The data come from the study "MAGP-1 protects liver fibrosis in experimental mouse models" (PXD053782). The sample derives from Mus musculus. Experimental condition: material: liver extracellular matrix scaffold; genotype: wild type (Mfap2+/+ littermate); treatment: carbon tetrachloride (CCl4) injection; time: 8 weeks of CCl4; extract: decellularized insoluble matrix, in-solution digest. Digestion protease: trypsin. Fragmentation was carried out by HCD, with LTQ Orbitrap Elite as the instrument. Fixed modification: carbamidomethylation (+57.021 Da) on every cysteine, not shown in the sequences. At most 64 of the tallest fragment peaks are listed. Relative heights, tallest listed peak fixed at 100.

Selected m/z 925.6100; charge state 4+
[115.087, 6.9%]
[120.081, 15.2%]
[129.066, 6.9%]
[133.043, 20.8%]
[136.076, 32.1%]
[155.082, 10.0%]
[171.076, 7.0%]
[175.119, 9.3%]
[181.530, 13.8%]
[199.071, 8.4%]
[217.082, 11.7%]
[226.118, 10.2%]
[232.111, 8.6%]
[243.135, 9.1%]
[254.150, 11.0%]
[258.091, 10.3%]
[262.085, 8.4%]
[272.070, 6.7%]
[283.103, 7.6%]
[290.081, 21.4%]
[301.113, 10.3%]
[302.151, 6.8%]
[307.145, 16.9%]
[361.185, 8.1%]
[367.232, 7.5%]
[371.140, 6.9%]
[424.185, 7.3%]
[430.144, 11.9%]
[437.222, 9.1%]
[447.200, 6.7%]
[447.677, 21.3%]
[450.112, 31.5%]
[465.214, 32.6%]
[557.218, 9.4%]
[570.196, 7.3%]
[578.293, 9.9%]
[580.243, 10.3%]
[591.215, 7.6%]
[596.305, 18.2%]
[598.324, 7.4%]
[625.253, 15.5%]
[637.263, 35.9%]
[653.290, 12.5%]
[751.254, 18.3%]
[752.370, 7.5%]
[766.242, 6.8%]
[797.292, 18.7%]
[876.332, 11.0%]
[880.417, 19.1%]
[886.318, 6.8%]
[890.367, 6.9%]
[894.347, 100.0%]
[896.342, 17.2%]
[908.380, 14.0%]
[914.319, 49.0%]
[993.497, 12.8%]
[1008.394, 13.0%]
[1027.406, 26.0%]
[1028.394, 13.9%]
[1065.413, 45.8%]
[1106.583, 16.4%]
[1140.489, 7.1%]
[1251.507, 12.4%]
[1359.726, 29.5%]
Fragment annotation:
894.347: y8
914.319: b7
1065.413: y10
637.263: y6
465.214: y4
136.076: imm(Y)
450.112: b3
1027.406: b8
290.081: b2
447.677: y8^2
133.043: a1
797.292: y7
751.254: b6
307.145: y2
120.081: imm(F)
1008.394: y9
1251.507: y12
430.144: internal PCGN[Deamidated]
217.082: internal DT
876.332: y8-H2O
258.091: internal CP
301.113: internal EGN
580.243: y5
243.135: internal LE
262.085: a2
199.071: internal DT-H2O
283.103: internal EGN-H2O
1140.489: b9
886.318: a7
302.151: internal PFG
447.200: y4-H2O
272.070: b2-H2O
Best hit: CECPFGYILEGNECVDTDECSVGNPCGN[Deamidated]GTCK
Confidence in the match: 90%
Modified residues: deamidation on N28 | Precursor mass error: +2.0 ppm | Protein match: Fibrillin-1 (Fbn1, Q61554) | Location: 2153-2184 | Taxon: Mus musculus | Precursor neutral mass: 3698.411 Da